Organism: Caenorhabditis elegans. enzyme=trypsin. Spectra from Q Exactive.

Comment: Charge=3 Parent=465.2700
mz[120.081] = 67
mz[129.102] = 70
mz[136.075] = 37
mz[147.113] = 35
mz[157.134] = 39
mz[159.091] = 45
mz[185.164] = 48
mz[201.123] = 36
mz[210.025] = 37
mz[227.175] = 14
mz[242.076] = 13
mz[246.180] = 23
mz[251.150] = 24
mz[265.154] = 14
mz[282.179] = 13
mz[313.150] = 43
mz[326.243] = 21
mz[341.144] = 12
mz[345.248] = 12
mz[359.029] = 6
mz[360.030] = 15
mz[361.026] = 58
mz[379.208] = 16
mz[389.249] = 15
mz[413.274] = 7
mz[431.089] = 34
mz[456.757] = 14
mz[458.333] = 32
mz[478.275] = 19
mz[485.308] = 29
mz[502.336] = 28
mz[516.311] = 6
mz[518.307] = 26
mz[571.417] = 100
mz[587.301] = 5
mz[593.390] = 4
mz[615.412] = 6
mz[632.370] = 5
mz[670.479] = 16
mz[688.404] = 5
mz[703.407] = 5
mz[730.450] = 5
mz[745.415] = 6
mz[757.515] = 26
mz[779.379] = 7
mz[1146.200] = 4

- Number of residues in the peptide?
  Number of residues: 11.

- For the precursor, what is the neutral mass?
  The calculation (m/z − 1.00728) × 3 returns 1392.788 Da.

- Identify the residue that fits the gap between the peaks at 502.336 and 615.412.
  The gap equals 113.076 and corresponds to leucine or isoleucine (L/I), which has a residue mass of 113.084.

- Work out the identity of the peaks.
  147.113 is y1 +K, 389.249 is y3 +NK, 502.336 is y4 +L, 615.412 is y5 +I, 730.450 is y6 +D, 251.150 is b2 +IH, 379.208 is b3 +Q, 478.275 is b4 +V, 779.379 is b6 +WD, 129.102 is y1-H2O, 485.308 is y4-NH3, 159.091 is immonium W

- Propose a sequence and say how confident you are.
  IHQVWDILNKK
Assignment confidence: 0.99

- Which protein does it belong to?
  Spectrin beta chain (unc-70, E0AHA7), residues 1099 to 1109.

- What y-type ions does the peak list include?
  y1, y3, y4, y5 and y6.